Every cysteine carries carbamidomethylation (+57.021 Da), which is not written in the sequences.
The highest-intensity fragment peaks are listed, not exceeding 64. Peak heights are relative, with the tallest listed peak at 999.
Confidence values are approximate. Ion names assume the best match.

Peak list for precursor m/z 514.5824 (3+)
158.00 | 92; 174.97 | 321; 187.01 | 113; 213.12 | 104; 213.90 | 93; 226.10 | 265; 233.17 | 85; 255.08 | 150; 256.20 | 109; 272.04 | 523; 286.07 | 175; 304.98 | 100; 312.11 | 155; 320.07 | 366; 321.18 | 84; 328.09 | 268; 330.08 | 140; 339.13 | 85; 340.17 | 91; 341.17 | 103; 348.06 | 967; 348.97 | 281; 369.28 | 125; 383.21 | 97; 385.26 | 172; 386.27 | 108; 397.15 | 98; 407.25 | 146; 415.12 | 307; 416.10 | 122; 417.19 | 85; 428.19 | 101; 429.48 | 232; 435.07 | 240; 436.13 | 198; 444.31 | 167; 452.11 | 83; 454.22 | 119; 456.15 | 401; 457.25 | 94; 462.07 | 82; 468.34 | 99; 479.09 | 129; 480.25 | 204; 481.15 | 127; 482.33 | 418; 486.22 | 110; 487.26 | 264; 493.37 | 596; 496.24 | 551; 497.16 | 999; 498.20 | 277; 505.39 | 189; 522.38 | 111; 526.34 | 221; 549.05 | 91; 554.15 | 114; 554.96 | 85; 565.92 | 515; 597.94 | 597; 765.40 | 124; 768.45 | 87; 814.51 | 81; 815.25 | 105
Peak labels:
174.97 → y1 +R
272.04 → y2 +P
456.15 → y4 +PS
497.16 → y8²⁺
554.15 → y9²⁺ +N
597.94 → y10²⁺ +S
348.06 → b3 +[Gln->pyro-Glu]-QVH
435.07 → b4 +S
549.05 → b5 +N
158.00 → y1-NH3
255.08 → y2-NH3
330.08 → b3-H2O
320.07 → a3
457.25 → y4 isotope
Ranking:
  [Gln->pyro-Glu]-QVHSNSFM[Oxidation]RPSPR | confident
Modifications: cyclisation to pyroglutamate on the N-terminus and oxidation on M8 | Mass error: +3.2 ppm | Matched intensity: 37% | Backbone bonds with an ion: 6 of 12 | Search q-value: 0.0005 | Observed mass: 1540.725 Da | Residues whose order the peaks leave open: Q1-H3, S6-R9, P10-S11

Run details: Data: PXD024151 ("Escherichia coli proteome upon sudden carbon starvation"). Organism: Escherichia coli. Experimental condition: material: cells. Protein digestion was performed with trypsin. Acquisition: CID on LTQ Orbitrap Elite. Fragments were measured at unit resolution, so match them within 0.5 m/z.